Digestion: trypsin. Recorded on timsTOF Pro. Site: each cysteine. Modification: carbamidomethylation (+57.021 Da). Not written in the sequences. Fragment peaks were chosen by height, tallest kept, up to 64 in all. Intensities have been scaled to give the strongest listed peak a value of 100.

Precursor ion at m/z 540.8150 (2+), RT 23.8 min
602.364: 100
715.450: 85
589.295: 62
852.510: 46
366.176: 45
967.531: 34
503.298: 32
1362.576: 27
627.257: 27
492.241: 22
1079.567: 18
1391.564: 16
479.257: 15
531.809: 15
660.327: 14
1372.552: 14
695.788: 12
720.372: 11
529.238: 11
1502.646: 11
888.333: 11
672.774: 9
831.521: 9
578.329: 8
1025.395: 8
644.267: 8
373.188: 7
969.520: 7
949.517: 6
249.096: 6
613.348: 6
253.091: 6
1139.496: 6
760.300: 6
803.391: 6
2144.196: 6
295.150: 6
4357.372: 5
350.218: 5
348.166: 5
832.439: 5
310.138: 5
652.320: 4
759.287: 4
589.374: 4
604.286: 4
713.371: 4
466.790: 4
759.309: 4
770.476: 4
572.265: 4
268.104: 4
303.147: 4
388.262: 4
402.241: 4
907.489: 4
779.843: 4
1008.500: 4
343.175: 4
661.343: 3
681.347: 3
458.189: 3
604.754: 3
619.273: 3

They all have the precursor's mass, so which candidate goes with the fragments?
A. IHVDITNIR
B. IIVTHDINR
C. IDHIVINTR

Result: C, IDHIVINTR.

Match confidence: 0.99
Matched peaks: {"y5": 602.36, "y6": 715.45, "y7": 852.51, "b3": 366.18, "y8": 967.53, "y4": 503.30, "b4": 479.26, "parent-H2O^2": 531.81, "b5": 578.33, "y3-NH3": 373.19, "y8-H2O": 949.52, "int. HIV": 350.22, "b3-H2O": 348.17}